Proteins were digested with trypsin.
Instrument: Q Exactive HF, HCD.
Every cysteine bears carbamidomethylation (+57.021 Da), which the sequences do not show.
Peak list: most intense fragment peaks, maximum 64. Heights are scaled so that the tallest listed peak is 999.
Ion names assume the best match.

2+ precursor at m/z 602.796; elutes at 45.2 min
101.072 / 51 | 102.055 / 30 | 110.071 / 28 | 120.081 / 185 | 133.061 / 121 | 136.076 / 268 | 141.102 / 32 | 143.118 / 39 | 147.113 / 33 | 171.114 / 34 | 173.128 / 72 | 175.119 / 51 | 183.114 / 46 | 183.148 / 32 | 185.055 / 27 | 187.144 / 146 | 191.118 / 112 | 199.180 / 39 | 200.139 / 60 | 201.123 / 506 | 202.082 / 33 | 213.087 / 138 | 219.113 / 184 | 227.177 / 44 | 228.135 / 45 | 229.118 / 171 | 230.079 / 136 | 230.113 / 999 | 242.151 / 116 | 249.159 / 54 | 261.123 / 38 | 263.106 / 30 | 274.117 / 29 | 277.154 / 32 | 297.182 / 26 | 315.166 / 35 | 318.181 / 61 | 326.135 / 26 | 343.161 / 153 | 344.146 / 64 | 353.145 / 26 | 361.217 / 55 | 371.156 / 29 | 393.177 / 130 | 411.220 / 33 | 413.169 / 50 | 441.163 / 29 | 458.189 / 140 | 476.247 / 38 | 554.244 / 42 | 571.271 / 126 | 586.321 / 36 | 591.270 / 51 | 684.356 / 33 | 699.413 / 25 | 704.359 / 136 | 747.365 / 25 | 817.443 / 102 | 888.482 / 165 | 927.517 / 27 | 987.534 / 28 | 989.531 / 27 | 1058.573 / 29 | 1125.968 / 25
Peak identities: imm. Q at 101.072, y_1 at 133.061, imm. Y at 136.076, internal-II-CO at 199.180, internal-NI-CO at 200.139, a_2 at 201.123, internal-DN-CO at 202.082, y_2-NH3 at 213.087, internal-II at 227.177, internal-NI at 228.135, b_2 at 229.118, internal-DN at 230.079, y_2 at 230.113, internal-IQ at 242.151, internal-YP at 261.123, b_3-H2O at 326.135, internal-IDN at 343.161, b_3 at 344.146, y_3 at 393.177, b_4-NH3 at 441.163, b_4 at 458.189, b_5-NH3 at 554.244, b_5 at 571.271, b_6 at 684.356
ID: DIDNIIQYPN
ID confidence: almost certain
Alternatives: none in contention
Mods: none; Calculated mass: 1203.5772 Da; Share of listed intensity explained: 61%; Bond coverage: 8 of 9; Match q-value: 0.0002; Measured neutral mass: 1203.577 Da